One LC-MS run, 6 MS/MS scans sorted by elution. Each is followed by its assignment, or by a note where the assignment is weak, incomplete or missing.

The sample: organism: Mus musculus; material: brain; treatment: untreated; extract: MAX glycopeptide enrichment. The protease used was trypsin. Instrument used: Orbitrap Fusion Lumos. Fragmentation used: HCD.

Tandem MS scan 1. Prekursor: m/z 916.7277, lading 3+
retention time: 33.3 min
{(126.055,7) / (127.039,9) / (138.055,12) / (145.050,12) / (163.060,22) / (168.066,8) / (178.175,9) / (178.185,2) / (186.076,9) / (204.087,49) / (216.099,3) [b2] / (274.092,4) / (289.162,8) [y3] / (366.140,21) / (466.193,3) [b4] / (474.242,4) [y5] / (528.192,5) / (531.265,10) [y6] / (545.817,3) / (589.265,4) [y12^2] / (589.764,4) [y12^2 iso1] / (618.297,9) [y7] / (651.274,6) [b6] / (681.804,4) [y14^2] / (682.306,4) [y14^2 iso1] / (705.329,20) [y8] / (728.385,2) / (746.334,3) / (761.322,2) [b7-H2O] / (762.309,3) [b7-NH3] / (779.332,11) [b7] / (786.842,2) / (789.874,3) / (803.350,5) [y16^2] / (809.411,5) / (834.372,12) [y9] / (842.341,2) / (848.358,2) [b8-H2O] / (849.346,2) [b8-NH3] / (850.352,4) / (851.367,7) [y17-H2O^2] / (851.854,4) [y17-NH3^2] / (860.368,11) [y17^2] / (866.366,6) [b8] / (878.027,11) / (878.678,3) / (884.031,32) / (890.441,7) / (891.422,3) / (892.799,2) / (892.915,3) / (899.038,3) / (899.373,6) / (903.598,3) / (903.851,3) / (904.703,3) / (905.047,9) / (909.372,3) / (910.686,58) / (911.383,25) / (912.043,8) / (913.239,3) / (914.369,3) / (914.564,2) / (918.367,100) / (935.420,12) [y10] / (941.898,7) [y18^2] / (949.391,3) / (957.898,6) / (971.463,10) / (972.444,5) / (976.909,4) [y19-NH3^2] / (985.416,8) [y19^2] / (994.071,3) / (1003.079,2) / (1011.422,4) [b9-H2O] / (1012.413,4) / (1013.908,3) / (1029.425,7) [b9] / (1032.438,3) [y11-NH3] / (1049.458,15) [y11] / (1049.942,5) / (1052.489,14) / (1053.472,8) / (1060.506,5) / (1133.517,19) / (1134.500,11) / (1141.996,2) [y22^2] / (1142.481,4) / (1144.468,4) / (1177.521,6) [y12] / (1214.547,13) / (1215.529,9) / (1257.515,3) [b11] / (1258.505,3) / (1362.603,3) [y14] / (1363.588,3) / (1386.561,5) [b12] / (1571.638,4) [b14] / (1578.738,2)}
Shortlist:
1. QSSYGQQSYNNQ[Deamidated]GQQNTESSGGQGGR	tentative, 60%
2. QSSYGQQSYNN[Deamidated]QGQQNTESSGGQGGR	doubtful, 25%
3. QSSYGQQSYN[Deamidated]NQGQQNTESSGGQGGR	doubtful, 15%

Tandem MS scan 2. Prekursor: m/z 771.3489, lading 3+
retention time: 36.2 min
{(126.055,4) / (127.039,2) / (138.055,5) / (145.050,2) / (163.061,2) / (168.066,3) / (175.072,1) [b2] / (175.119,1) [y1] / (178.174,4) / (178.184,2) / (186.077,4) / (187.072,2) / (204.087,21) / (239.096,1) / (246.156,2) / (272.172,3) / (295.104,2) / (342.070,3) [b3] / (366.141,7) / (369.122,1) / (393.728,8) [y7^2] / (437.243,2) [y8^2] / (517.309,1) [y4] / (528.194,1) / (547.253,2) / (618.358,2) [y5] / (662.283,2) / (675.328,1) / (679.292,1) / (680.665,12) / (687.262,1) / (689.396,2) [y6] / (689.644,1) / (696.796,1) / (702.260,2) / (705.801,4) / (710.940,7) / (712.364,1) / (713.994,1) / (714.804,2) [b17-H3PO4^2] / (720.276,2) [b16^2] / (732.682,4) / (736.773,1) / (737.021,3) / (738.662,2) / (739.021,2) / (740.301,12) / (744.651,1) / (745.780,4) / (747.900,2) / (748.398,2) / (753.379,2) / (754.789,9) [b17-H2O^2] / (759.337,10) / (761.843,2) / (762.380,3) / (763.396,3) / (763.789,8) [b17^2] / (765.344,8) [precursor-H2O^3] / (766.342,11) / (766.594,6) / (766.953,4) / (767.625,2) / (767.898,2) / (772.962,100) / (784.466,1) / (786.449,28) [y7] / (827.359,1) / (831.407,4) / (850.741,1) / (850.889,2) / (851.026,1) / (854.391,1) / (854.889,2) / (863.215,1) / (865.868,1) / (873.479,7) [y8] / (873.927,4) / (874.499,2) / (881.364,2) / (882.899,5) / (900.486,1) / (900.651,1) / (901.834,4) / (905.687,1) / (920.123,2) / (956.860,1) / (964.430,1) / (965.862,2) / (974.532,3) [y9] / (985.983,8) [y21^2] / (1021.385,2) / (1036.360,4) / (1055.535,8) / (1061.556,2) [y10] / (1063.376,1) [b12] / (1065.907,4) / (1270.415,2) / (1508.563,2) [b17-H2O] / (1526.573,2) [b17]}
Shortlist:
1. SSS[Phospho]PGAGGGHSTSTSTSPATTLQR	leaning, 80%
2. S[Phospho]SSPGAGGGHSTSTSTSPATTLQR	doubtful, 5%
3. something else	doubtful, 15%

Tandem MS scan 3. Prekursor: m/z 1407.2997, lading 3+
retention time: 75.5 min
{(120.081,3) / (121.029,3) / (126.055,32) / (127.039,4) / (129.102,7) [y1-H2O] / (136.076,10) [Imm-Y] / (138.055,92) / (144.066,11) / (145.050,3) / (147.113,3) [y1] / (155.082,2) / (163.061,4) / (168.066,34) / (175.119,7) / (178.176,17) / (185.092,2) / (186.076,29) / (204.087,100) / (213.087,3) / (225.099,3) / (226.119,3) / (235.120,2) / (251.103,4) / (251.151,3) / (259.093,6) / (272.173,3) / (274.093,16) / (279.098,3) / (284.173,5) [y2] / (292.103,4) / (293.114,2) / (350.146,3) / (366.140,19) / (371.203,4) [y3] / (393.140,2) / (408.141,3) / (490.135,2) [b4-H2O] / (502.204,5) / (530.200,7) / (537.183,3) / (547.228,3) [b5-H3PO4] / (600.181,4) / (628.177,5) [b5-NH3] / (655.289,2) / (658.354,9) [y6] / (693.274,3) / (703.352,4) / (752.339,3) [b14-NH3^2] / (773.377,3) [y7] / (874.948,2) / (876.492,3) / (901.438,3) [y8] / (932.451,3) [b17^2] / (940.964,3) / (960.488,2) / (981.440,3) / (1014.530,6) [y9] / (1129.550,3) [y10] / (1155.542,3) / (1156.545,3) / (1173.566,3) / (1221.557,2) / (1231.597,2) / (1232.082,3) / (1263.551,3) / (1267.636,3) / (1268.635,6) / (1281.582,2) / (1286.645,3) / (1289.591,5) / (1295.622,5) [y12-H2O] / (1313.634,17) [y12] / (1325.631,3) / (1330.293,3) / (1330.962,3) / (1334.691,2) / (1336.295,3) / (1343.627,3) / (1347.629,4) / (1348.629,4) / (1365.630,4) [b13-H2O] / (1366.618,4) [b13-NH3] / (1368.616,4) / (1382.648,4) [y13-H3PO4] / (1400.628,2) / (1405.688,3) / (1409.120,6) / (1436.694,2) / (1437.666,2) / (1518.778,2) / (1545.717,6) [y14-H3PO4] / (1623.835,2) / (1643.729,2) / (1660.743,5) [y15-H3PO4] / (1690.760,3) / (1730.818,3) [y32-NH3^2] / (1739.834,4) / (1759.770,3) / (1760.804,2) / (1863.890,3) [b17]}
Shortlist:
1. QS[Phospho]PDHPTLGASVLHITENGPTEVDYS[Phospho]PSDIQDSSLSHK selected as M+1	fairly confident, 85%
2. something else	doubtful, 15%

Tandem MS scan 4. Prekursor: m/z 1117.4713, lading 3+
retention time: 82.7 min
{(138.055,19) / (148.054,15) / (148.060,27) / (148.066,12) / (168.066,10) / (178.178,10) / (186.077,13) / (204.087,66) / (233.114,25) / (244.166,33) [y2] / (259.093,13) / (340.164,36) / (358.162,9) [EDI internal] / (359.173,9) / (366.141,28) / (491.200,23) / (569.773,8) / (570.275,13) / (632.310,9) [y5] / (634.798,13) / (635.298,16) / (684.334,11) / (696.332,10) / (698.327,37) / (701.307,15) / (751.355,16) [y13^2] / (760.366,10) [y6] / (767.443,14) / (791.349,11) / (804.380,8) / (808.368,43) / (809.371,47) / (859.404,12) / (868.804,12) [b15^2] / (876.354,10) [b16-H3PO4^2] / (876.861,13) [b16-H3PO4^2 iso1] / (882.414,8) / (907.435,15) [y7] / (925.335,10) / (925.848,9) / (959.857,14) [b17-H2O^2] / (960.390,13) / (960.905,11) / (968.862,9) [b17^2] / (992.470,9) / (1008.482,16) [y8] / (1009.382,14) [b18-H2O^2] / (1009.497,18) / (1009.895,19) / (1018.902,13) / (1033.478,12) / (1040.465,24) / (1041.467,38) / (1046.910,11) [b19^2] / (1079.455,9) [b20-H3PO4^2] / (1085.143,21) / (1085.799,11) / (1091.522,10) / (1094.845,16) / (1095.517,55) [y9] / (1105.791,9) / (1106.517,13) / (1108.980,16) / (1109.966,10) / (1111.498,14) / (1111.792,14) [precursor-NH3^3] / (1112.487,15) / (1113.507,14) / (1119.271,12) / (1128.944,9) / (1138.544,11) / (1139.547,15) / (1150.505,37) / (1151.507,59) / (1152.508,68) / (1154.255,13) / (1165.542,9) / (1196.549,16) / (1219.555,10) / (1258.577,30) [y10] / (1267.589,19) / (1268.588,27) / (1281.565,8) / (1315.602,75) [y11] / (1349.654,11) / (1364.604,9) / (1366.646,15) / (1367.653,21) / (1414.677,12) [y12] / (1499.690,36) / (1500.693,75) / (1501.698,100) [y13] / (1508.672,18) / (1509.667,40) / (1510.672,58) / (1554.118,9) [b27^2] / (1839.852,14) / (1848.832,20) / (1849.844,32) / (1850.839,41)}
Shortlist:
1. ESES[Phospho]SDHPPMVSEEDISVGYSTFQDC[Carbamidomethyl]LPK	doubtful, 35%
2. ES[Phospho]ESSDHPPMVSEEDISVGYSTFQDC[Carbamidomethyl]LPK	doubtful, 25%
3. ESESS[Phospho]DHPPMVSEEDISVGYSTFQDC[Carbamidomethyl]LPK	doubtful, 20%
4. something else	doubtful, 20%

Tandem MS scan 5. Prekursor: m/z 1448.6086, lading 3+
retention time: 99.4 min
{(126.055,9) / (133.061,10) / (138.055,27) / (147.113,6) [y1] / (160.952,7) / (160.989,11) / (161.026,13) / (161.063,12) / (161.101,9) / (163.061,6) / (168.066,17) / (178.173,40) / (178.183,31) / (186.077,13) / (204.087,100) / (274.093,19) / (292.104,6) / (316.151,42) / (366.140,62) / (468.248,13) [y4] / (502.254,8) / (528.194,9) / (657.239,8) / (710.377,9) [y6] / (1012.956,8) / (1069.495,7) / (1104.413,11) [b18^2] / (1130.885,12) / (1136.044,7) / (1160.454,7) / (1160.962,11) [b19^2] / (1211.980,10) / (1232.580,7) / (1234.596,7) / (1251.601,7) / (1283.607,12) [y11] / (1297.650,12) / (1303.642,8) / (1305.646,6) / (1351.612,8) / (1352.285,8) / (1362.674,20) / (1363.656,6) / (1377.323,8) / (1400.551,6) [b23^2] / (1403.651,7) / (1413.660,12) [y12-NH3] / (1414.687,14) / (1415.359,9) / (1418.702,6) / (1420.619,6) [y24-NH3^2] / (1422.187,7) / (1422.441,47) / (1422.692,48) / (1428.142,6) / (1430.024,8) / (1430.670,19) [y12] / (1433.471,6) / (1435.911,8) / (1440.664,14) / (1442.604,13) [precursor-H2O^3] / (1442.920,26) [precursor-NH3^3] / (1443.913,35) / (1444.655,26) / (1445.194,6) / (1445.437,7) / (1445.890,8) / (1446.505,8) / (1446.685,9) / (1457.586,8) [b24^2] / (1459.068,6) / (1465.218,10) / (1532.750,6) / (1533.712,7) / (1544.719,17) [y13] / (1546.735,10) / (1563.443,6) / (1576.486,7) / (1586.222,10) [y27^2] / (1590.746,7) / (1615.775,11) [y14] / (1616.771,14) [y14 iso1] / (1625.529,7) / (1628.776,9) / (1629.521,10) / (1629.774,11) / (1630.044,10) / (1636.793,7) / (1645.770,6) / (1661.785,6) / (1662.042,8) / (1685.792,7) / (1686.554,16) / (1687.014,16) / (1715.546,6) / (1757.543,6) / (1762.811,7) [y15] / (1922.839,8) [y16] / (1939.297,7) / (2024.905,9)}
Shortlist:
1. TC[Carbamidomethyl]NC[Carbamidomethyl]ETEDYGEKFDEN[Deamidated]DVITC[Carbamidomethyl]FANFETDEVELSYAK	leaning, 70%
2. TC[Carbamidomethyl]N[Deamidated]C[Carbamidomethyl]ETEDYGEKFDENDVITC[Carbamidomethyl]FANFETDEVELSYAK	doubtful, 10%
3. something else	doubtful, 20%

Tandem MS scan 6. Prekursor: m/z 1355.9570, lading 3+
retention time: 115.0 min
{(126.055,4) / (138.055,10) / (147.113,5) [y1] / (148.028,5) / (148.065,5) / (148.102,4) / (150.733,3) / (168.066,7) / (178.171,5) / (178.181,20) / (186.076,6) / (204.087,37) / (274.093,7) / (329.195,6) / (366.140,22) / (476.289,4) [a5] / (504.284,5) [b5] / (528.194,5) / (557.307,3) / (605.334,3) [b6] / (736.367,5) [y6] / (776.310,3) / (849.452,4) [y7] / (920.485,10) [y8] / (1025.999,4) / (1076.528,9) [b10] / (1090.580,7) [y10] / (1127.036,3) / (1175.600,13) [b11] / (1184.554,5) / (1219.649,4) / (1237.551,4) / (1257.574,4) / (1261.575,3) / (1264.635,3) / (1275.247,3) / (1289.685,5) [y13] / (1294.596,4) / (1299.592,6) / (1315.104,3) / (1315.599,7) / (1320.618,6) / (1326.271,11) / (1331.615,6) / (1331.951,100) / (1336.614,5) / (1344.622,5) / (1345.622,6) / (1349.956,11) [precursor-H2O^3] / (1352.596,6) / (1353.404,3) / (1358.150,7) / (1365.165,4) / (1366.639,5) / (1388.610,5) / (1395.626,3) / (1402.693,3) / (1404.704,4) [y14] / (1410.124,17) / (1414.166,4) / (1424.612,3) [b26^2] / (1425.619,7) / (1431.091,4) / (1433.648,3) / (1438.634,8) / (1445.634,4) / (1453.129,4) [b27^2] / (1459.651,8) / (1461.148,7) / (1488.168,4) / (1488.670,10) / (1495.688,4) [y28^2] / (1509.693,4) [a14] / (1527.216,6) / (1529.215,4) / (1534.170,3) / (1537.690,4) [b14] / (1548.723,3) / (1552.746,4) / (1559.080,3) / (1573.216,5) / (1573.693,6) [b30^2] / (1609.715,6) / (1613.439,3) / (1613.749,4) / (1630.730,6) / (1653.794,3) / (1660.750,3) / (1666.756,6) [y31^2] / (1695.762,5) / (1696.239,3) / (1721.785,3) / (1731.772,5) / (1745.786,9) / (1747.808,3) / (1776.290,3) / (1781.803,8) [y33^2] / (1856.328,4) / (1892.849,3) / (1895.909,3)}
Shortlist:
1. GILGYTEDQVVSC[Carbamidomethyl]DFNSNSH[Oxidation]SSTFDAGAGIALNDNFVK	doubtful, 25%
2. something else	leaning, 75%